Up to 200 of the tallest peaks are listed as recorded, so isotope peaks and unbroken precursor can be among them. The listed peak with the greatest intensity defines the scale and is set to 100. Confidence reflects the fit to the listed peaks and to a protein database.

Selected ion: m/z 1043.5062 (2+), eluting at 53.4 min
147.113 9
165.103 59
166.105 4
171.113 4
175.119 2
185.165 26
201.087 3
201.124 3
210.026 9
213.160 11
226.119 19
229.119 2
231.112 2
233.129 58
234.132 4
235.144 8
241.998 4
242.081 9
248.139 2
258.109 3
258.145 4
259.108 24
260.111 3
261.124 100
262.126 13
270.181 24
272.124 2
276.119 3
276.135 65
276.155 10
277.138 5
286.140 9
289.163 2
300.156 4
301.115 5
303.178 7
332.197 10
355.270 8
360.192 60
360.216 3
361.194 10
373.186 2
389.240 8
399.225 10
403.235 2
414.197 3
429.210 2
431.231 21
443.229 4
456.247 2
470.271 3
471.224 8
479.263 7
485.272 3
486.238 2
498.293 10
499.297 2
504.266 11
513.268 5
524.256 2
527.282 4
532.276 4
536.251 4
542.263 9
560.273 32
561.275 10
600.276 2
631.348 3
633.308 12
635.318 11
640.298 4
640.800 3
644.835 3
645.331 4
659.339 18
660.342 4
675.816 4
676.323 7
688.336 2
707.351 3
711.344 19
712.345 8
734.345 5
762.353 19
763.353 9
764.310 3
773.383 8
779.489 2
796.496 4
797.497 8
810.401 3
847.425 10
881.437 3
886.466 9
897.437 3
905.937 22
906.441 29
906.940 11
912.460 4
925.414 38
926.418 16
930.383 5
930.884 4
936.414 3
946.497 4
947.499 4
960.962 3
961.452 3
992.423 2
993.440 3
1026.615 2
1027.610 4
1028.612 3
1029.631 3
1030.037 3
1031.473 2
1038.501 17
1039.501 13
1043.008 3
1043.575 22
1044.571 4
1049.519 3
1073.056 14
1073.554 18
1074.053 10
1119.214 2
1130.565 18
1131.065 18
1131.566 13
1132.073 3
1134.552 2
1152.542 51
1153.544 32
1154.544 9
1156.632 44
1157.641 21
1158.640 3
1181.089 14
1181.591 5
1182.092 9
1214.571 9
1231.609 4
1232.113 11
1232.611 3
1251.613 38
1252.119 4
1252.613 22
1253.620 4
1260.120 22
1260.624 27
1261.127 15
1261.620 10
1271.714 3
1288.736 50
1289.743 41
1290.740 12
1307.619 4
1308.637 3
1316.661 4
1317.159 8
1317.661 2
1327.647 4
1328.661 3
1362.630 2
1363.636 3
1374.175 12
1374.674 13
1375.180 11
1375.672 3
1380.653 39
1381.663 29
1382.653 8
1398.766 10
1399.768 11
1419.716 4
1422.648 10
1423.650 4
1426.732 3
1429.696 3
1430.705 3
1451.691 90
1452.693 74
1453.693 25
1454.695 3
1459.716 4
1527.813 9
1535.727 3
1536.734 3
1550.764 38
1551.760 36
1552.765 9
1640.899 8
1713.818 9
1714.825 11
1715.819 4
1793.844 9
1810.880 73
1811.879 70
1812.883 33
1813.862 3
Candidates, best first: {"FQPYVAEVNLYEEDIEK": 0.99}
Elemental formula: C96H140N20O32; Monoisotopic mass: 2084.9943 Da; Matched intensity: 43%; Bond coverage: 15 of 16; Source protein: Protein translocase subunit SecA (secA, Q55709); Protein positions: 17-33; Protein's organism: Synechocystis sp.; Residues whose order the peaks leave open: F1-Q2
Fragment assignments:
| m/z | ion |
|---|---|
| 147.113 | y1 |
| 248.139 | a2 |
| 258.145 | y2-H2O |
| 259.108 | b2-NH3 |
| 260.111 | b2-NH3 isotope |
| 276.135 | b2 |
| 276.155 | y2 |
| 277.138 | b2 isotope |
| 300.156 | internal-VAE |
| 360.192 | internal-PYV |
| 361.194 | internal-PYV isotope |
| 373.186 | b3 |
| 389.240 | y3 |
| 399.225 | internal-VAEV |
| 414.197 | internal-AEVN |
| 431.231 | internal-PYVA |
| 456.247 | internal-EVNL |
| 504.266 | y4 |
| 536.251 | b4 |
| 560.273 | internal-PYVAE |
| 561.275 | internal-PYVAE isotope |
| 633.308 | y5 |
| 635.318 | b5 |
| 659.339 | internal-PYVAEV |
| 660.342 | internal-PYVAEV isotope |
| 762.353 | y6 |
| 763.353 | y6 isotope |
| 897.437 | y15-NH3 2+ |
| 905.937 | y15 2+ |
| 906.441 | y15 2+ isotope |
| 906.940 | y15 2+ 2nd isotope |
| 925.414 | y7 |
| 926.418 | y7 isotope |
| 960.962 | y16-H2O 2+ |
| 1031.473 | b9-NH3 |
| 1038.501 | y8 |
| 1039.501 | y8 isotope |
| 1152.542 | y9 |
| 1153.544 | y9 isotope |
| 1154.544 | y9 2nd isotope |
| 1251.613 | y10 |
| 1252.613 | y10 isotope |
| 1253.620 | y10 2nd isotope |
| 1307.619 | b11-NH3 |
| 1362.630 | y11-H2O |
| 1363.636 | y11-NH3 |
| 1380.653 | y11 |
| 1381.663 | y11 isotope |
| 1451.691 | y12 |
| 1452.693 | y12 isotope |
| 1453.693 | y12 2nd isotope |
| 1454.695 | y12 3rd isotope |
| 1550.764 | y13 |
| 1551.760 | y13 isotope |
| 1552.765 | y13 2nd isotope |
| 1713.818 | y14 |
| 1714.825 | y14 isotope |
| 1715.819 | y14 2nd isotope |
| 1793.844 | b15-NH3 |

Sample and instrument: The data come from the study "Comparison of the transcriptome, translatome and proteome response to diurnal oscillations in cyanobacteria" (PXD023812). Sample species: Synechocystis sp. PCC 6803 substr. GT-I. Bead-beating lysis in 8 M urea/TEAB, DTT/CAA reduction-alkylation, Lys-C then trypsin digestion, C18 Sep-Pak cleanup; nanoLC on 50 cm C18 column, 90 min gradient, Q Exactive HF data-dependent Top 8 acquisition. Conditions of this sample: strain: PCC 6803 substrain GT-I; material: cells; medium: BG-11; setting: turbidostat photobioreactor, artificial day-night light regime, 7% CO2. Proteins were digested with trypsin. Which instrument and fragmentation? Q Exactive HF and HCD.